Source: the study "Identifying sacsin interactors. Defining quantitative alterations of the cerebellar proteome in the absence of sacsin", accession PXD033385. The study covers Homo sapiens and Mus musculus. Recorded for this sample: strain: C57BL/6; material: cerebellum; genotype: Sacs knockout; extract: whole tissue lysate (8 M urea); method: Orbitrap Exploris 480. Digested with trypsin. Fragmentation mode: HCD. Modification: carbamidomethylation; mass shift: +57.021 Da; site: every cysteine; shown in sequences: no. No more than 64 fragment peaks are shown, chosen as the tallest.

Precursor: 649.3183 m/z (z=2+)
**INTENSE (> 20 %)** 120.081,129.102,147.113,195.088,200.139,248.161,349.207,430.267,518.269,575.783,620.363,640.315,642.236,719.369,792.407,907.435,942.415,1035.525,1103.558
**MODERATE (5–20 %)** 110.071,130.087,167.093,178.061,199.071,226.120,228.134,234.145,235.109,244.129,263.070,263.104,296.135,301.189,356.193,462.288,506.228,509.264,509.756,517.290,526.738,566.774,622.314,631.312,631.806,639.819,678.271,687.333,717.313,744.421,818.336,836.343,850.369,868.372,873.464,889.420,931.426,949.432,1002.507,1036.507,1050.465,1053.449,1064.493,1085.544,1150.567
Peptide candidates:
#1 GHTEENLSPVSK - 0.90
Calculated monoisotopic mass: 1296.6310 Da
Error: -6.9 ppm
Cleavages seen: 8 of 11
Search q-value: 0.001
Order not fixed by the main ion series: G1-H2, N6-L7, P9-V10
Explained peaks:
immonium H 110.071
y1-H2O 129.102
y1-NH3 130.087
y1 147.113
a2 167.093
b2 195.088
y2 234.145
b3 296.135
y4 430.267
y5 517.290
prec-H2O++ 640.315
y7 744.421
b8-H2O 850.369
b8 868.372
y8 873.464
y9 1002.507
a10 1036.507
b10 1064.493
y10-H2O 1085.544
y10 1103.558